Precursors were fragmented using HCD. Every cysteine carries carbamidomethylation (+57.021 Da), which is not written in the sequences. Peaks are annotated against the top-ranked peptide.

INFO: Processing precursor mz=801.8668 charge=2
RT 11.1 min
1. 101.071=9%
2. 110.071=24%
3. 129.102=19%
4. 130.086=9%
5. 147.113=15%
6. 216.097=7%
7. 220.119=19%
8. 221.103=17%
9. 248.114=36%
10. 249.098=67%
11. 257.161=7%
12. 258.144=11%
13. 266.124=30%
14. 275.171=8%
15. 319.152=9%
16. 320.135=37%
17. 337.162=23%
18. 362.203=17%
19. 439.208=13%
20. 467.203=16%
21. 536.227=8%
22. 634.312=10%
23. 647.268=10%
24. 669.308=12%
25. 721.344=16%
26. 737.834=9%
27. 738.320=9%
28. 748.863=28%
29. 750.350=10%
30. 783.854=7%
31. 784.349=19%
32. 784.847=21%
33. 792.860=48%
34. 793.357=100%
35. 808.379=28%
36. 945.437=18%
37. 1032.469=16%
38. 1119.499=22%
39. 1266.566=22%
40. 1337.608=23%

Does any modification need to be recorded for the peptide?
No, none.

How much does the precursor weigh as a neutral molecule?
1601.719 Da, i.e. (m/z − 1.00728) × 2.

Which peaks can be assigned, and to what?
a1 (101.071) | H immonium (110.071) | y1-H2O (129.102) | y1-NH3 (130.086) | y1 (147.113) | int(SQ) (216.097) | b2-H2O (248.114) | b2-NH3 (249.098) | y2-H2O (257.161) | y2-NH3 (258.144) | b2 (266.124) | y2 (275.171) | b3-H2O (319.152) | b3-NH3 (320.135) | b3 (337.162) | y3 (362.203) | b4-NH3 (467.203) | y6 (634.312) | y13++ (669.308) | y7 (721.344) | y14++ (737.834) | parent-H2O++ (792.860) | parent-NH3++ (793.357) | y8 (808.379) | y9 (945.437) | y10 (1032.469) | y11 (1119.499) | y12 (1266.566) | y13 (1337.608)

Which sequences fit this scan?
#1 QHAFSSHSSGSQSQK	99%

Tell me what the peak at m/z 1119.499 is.
That's y11 at m/z 1119.499, in other words the last 11 residues (SSHSSGSQSQK), charge 1+.

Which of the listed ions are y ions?
y1, y2, y3, y6, y7, y8, y9, y10, y11, y12, y13 and y14.